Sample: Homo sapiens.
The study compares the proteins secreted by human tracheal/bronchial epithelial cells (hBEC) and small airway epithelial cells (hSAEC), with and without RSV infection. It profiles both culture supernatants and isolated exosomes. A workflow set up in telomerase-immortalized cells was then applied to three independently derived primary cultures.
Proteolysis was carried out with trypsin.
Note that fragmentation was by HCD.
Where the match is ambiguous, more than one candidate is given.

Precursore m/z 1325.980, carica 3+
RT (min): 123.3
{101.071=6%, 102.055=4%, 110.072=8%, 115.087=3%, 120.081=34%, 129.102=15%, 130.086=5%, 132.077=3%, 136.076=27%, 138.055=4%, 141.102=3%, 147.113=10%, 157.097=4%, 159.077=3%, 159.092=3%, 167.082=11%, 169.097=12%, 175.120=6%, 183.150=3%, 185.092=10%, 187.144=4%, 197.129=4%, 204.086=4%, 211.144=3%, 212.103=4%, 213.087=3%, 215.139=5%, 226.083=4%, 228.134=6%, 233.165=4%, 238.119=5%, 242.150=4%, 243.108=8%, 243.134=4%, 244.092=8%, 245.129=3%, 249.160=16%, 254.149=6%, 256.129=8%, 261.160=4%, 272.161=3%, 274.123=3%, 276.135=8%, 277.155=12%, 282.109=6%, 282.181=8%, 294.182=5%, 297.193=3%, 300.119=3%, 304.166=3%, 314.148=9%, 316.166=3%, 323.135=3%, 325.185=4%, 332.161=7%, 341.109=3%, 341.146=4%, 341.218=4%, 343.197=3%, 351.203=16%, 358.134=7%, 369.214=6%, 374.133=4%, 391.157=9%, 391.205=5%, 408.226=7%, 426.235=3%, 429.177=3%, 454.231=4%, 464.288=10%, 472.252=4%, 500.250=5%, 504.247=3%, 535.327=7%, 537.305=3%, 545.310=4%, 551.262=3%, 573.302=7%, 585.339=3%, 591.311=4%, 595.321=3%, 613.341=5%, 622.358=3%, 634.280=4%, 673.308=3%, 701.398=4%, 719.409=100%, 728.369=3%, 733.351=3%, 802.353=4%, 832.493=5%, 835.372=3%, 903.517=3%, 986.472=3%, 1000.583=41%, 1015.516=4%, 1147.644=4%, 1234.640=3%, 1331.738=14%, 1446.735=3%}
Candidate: YLNQDYEALRNEC(cam)LEAGTLFQDPSFPAIPSALGFK via the M+1 peak
Assignment confidence: 0.85
Lower-ranked matches: n/a
Protein: Calpain-2 catalytic subunit (CAPN2, P17655) | Residues: 27-61 | Taxon: Homo sapiens | Order not fixed by the main ion series: Y1-L2, N3-D5, Y6-C13, L14-D22, P23-S24
Assignments:
147.113: y1
294.182: y2
351.203: y3
464.288: y4
535.327: y5
622.358: y6
719.409: y7
832.493: y8
903.517: y9
1000.583: y10
1147.644: y11
1331.738: y13
277.155: b2
634.280: b5
835.372: b13^2+
129.102: y1-18
130.086: y1-17
701.398: y7-18
249.160: a2
141.102: internal PA-28
157.097: internal PS-28
159.077: internal GT
167.082: internal PS-18
169.097: internal PA
183.150: internal IP-28
185.092: internal PS
187.144: internal TL-28
197.129: internal TL-18
211.144: internal IP
213.087: internal DP
215.139: internal TL
228.134: internal LN
233.165: internal LF-28
238.119: internal PSA-18
242.150: internal ALG
243.108: internal NQ
243.134: internal LE
244.092: internal QD
245.129: internal FP
254.149: internal GTL-18
256.129: internal PSA
261.160: internal LF
272.161: internal GTL
274.123: internal C(cam)L
276.135: internal FQ
282.109: internal DPS-18
282.181: internal PAI
300.119: internal DPS
314.148: internal PSF-18
316.166: internal FPA
332.161: internal PSF
341.146: internal QDP
343.197: internal AGTL
358.134: internal NQD
369.214: internal AIPS
426.235: internal PSALG
500.250: internal PSFPA
504.247: internal LFQD
537.305: internal PAIPSA
573.302: internal PSALGF
101.071: Q immonium
102.055: E immonium
120.081: F immonium
136.076: Y immonium